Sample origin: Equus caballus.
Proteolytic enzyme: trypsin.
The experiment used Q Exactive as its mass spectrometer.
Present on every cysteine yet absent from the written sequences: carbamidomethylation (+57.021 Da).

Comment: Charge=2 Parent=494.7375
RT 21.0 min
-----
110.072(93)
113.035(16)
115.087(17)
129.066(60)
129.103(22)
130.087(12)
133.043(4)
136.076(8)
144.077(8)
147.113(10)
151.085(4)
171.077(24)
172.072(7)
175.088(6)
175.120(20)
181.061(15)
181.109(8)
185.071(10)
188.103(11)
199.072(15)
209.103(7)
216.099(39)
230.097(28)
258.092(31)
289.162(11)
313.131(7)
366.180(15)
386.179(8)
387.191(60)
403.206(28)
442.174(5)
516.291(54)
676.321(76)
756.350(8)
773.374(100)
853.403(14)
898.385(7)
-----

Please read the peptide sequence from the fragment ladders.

The precursor appears at m/z 494.7375 with charge 2+; its neutral mass is 987.460 Da.

Reading the y ions from the C-terminus, with water plus a proton (19.018) as the start:
y1 175.120: +156.102 = R
y(n) 289.162: +114.042 = a gap consistent with N, or G + G
y(n) 403.206: +114.044 = N
y(n) 516.291: +113.085 = L/I
y(n) 676.321: +160.030 = C(+57.02)
y(n) 773.374: +97.053 = P
Remaining mass between the last y ion and MH+: 215.09 = perhaps N + T, or Q + S (order unknown)

What the steps support is [gap 215.09]PCLN[gap 114.042]R; they leave the rest open. L stands for leucine or isoleucine, which have the same mass.

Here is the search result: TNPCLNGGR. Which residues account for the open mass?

The gap of 215.09 is TN, calculated 215.091.
The gap of 114.042 is GG, calculated 114.043.
Calculated mass 987.456 Da; observed 987.460 Da.

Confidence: 99%
Fragment annotation: Imm-C(cam) at 133.04 | int. NG-CO at 144.08 | int. NG at 172.07 | y(1) at 175.12 | a(2) at 188.10 | b(2)-NH3 at 199.07 | b(2) at 216.10 | int. PC-CO at 230.10 | int. PC at 258.09 | y(3) at 289.16 | y(4)-NH3 at 386.18 | y(7)++ at 387.19 | y(4) at 403.21 | y(5) at 516.29 | y(6) at 676.32 | y(7)-NH3 at 756.35 | y(7) at 773.37